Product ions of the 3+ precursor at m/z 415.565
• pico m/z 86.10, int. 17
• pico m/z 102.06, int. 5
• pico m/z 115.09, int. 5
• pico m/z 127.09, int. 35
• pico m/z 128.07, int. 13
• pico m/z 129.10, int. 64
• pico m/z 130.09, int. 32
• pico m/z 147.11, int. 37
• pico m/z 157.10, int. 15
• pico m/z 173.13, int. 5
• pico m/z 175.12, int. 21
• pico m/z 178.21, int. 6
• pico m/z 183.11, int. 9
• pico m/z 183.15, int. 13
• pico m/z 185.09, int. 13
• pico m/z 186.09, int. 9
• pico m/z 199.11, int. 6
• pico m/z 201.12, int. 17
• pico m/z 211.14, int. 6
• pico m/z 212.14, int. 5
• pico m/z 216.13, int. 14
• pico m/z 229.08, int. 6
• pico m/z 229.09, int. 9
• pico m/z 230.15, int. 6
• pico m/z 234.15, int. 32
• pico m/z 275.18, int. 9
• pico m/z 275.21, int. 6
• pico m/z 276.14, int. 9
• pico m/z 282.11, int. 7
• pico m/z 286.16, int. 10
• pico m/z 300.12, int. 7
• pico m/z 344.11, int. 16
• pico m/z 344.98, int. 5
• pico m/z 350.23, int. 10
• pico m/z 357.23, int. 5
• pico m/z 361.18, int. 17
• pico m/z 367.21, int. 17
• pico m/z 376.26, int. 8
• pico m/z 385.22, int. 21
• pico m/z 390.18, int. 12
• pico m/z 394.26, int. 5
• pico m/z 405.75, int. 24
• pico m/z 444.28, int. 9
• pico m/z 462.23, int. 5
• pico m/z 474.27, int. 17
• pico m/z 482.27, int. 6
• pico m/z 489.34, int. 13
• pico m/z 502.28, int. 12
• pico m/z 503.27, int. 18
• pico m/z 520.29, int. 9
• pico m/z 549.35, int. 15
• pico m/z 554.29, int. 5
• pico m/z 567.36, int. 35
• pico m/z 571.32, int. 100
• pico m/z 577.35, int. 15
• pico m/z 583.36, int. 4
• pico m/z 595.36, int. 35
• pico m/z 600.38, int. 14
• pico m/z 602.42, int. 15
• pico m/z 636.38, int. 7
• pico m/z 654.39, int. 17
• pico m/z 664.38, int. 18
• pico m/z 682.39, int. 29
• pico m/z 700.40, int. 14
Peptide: not identified

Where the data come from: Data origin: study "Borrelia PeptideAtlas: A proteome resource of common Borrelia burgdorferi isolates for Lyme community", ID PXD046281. Origin (species): Borreliella burgdorferi. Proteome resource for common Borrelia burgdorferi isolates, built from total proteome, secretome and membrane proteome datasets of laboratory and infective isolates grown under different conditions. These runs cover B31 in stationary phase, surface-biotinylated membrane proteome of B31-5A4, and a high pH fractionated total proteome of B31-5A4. Sample conditions: run type: fraction series; strain: B31-5A4; extract: total proteome, high pH reversed-phase fractionation; fraction: fraction 5.